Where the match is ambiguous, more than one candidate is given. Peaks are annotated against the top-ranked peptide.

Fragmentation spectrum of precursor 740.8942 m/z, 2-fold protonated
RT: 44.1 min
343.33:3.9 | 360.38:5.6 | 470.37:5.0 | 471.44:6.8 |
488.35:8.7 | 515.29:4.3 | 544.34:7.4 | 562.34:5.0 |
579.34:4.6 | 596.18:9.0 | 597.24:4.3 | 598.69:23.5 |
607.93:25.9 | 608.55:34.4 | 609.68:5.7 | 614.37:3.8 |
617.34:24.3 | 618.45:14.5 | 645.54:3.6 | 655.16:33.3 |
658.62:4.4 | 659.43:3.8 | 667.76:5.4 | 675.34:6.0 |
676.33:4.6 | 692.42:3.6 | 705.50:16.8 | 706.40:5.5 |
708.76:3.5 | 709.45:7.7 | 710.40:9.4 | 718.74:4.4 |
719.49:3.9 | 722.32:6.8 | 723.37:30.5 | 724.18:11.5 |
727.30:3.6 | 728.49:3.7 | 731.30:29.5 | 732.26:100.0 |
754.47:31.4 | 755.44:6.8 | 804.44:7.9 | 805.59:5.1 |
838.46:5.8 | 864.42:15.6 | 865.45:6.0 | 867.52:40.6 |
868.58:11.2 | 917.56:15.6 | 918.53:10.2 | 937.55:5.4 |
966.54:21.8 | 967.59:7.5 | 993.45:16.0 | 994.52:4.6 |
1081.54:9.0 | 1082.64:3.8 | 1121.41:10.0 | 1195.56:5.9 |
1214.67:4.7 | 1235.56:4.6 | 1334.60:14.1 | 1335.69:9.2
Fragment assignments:
m/z 488.35: y4
m/z 617.34: y5 +E
m/z 754.47: y6 +H
m/z 867.52: y7 +L
m/z 966.54: y8 +V
m/z 1081.54: y9 +D
m/z 1195.56: y10 +N
m/z 598.69: y10++
m/z 655.16: y11++ +L
m/z 705.50: y12++ +T
m/z 515.29: b5
m/z 614.37: b6 +V
m/z 727.30: b7 +L
m/z 864.42: b8 +H
m/z 993.45: b9 +E
m/z 1121.41: b10 +Q
m/z 1235.56: b11 +N
m/z 1334.60: b12 +V
m/z 709.45: b7-H2O
m/z 710.40: b7-NH3
m/z 732.26: precursor-H2O++
m/z 755.44: y6 M+1
m/z 865.45: b8 M+1
m/z 868.58: y7 M+1
m/z 967.59: y8 M+1
m/z 994.52: b9 M+1
m/z 1082.64: y9 M+1
m/z 1335.69: b12 M+1
Match: ATLNDVLHEQNVK
Reliability: 99%
Molecular formula: C63H105N19O22
Monoisotopic mass: 1479.7682 Da
Precursor error: +3.8 ppm
Bonds covered: 12 of 12
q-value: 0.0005
Order not shown by the fragments: none

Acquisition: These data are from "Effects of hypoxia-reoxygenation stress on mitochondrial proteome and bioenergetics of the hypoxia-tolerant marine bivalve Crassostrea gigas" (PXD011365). Origin (species): Magallana gigas. The sample: material: gill mitochondria. Protein digestion was performed with trypsin. Fragmentation by CID. Fragments were measured at unit resolution, so match them within 0.5 m/z.